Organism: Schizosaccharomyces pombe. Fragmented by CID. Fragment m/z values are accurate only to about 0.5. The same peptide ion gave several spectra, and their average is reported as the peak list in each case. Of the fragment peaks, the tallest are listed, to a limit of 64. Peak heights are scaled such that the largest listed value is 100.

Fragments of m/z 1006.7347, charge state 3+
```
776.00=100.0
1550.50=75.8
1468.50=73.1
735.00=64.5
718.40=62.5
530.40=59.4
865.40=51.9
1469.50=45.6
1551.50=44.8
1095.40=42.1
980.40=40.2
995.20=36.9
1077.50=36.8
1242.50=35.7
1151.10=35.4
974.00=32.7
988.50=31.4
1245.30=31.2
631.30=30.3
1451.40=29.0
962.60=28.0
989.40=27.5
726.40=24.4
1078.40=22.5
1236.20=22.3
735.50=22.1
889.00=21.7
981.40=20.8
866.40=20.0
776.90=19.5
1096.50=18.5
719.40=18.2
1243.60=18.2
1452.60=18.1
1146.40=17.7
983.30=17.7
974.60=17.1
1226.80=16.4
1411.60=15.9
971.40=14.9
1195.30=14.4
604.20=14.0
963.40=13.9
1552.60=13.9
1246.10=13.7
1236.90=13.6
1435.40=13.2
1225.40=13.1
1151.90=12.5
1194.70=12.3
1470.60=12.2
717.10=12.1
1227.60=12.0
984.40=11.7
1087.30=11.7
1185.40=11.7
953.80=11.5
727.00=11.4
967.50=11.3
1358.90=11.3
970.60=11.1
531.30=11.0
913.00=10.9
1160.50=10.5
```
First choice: VPEDEEFHYC[Carbamidomethyl]EDPEFDDFSTPEER 0.99
Chemical formula: C131H176N30O51S
Bonds covered: 14 of 23
Taxon: Schizosaccharomyces pombe
Order not fixed by the main ion series: E3-E6, F7-H8, C10-E11, P13-E14, P21-R24
Matched peaks: 530.40 [y4]; 631.30 [y5]; 718.40 [y6]; 865.40 [y7]; 980.40 [y8]; 1095.40 [y9]; 1242.50 [y10]; 1468.50 [y12]; 735.00 [y12^2]; 1160.50 [y18^2]; 1411.60 [y22^2]; 974.00 [y23^3]; 983.30 [b8]; 1146.40 [b9]; 1435.40 [b11]; 1550.50 [b12]; 776.00 [b12^2]; 889.00 [b14^2]; 962.60 [b15^2]; 1077.50 [b17^2]; 1151.10 [b18^2]; 1194.70 [b19^2]; 1245.30 [b20^2]; 1185.40 [b19-H2O^2]; 1225.40 [y19^2 or y10-NH3]; 531.30 [y4+i]; 719.40 [y6+i]; 866.40 [y7+i]; 981.40 [y8+i]; 984.40 [b8+i]; 1096.50 [y9+i]; 1243.60 [y10+i]; 1469.50 [y12+i]; 1551.50 [b12+i]